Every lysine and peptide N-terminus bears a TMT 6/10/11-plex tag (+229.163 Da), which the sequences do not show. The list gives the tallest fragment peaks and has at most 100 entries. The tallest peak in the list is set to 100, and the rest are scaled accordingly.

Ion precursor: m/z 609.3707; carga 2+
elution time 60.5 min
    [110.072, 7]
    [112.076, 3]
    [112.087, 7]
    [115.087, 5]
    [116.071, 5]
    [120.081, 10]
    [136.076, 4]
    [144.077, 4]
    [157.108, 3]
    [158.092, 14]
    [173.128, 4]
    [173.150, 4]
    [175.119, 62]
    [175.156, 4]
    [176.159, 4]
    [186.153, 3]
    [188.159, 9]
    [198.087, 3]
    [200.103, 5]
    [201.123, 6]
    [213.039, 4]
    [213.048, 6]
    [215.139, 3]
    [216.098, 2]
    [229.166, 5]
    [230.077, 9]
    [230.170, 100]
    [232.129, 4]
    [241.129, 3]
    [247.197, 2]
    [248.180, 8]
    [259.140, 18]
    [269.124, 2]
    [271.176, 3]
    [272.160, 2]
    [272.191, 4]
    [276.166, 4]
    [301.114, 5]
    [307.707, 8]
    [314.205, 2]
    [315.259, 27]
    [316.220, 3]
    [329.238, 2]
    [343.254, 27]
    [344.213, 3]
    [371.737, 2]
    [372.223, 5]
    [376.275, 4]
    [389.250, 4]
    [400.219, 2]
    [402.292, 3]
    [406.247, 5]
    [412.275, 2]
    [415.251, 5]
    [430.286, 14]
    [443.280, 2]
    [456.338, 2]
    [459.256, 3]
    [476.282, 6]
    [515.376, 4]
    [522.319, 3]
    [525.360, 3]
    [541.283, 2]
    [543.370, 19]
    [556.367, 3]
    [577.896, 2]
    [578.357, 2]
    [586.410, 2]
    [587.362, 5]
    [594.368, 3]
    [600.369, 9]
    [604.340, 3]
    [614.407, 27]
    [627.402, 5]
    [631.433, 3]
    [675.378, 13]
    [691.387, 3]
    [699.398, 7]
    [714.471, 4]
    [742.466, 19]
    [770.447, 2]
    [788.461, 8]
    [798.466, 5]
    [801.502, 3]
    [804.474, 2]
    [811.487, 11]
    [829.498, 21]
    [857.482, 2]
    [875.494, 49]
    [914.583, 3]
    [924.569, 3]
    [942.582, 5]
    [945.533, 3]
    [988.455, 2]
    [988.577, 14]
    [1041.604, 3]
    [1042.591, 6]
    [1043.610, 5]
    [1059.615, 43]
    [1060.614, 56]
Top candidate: ISLAQSLTR
Conf.: confident, 99%
Modified residues: only the fixed ones
Chemical formula: C50[13C]4H97N14[15N]O16
Precursor mass error: -6.1 ppm
Explained intensity: 62%
Backbone bonds with an ion: 8 of 8
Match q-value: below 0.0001
Fragment assignments:
y1 175.119
y2 276.166
y3 389.250
y4 476.282
y5 604.340
y6 675.378
y7 788.461
y8 875.494
b1 343.254
b2 430.286
b3 543.370
b4 614.407
b5 742.466
b6 829.498
b7 942.582
y1-H2O 157.108
y1-NH3 158.092
y2-NH3 259.140
y3-NH3 372.223
y4-NH3 459.256
y7-H2O 770.447
y8-H2O 857.482
b2-H2O 412.275
b3-H2O 525.360
b6-H2O 811.487
b7-H2O 924.569
a1 315.259
a2 402.292
a3 515.376
a4 586.410
a5 714.471
a6 801.502
a7 914.583
precursor-H2O^2 600.369
internal SL-CO 173.128
internal QS-H2O 198.087
internal AQ 200.103
internal SL 201.123
internal LT 215.139
internal QS 216.098
internal SLA 272.160
internal SLAQ 400.219
imm(R-NH3) 112.087
tag ion 230.170
Probable co-eluting peptide: NALGNVFVR (2+, m/z 609.86): b2 415.251, y6 691.387, b5 699.398, b6 798.466, y7 804.474, b7 945.533

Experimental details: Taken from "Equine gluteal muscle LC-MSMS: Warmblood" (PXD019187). Sample species: Equus caballus. Snap-frozen gluteal muscle in RIPA buffer; FASP trypsin digest; C18 desalting; TMT10 labelling, pooled; OFFGEL fractionation into 12 fractions; EASY-nLC 1200 C18 nano-LC; Q Exactive HF-X, top 20 HCD. Sample conditions: strain: Warmblood; material: gluteus medius muscle; mixed groups: myofibrillar myopathy and control horses in one TMT10 set; extract: RIPA buffer protein extract, tryptic peptides. Digestion protease: trypsin.